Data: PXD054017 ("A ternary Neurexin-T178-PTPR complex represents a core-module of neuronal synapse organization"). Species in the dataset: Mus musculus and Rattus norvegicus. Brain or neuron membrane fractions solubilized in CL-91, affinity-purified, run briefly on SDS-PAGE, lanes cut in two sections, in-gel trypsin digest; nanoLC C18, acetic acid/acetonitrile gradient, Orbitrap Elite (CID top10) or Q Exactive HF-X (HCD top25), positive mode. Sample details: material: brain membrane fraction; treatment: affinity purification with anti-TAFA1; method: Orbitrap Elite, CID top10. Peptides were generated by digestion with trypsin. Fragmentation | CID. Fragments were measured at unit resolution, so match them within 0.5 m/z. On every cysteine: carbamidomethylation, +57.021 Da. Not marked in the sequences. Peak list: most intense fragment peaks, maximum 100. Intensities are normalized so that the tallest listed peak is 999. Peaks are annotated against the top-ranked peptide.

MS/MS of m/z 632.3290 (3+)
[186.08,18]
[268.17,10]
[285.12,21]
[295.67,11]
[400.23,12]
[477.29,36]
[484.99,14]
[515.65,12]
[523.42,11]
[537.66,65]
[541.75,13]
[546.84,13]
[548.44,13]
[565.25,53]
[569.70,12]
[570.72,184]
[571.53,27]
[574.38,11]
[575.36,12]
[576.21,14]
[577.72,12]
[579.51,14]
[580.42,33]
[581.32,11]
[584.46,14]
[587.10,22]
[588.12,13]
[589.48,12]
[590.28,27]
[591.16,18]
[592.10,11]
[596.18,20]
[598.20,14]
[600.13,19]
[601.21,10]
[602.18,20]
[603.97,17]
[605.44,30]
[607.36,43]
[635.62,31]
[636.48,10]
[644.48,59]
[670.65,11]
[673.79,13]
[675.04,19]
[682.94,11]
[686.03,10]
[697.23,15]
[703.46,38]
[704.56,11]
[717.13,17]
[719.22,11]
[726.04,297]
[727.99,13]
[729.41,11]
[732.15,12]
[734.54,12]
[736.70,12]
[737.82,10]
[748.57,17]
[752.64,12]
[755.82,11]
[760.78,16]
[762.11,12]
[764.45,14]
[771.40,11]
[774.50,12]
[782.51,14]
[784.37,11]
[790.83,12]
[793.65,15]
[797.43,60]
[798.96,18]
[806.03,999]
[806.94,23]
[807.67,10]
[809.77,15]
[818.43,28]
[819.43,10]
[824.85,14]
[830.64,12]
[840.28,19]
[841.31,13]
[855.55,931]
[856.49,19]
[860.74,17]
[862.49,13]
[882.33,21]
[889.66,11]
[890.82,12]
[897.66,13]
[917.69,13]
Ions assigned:
477.29  y4
703.46  y6 +LI
818.43  y7 +D
580.42  y10++ +ELV
726.04  y12++ +YQ
806.03  y13++ +C
537.66  y13+++
855.55  y14++ +V
570.72  y14+++
285.12  b3 +GQV
704.56  y6 isotope
819.43  y7 isotope
Top candidate: GQVCYQELVDLISSKR
ID confidence: very high
Modifications: only the fixed ones
Formula: C81H135N23O27S
Error: +1.8 ppm
Explained intensity: 67%
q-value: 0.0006
Neutral mass: 1893.965 Da
Stretches of unproven order: G1-Q2, Y5-Q6, E7-V9, S13-R16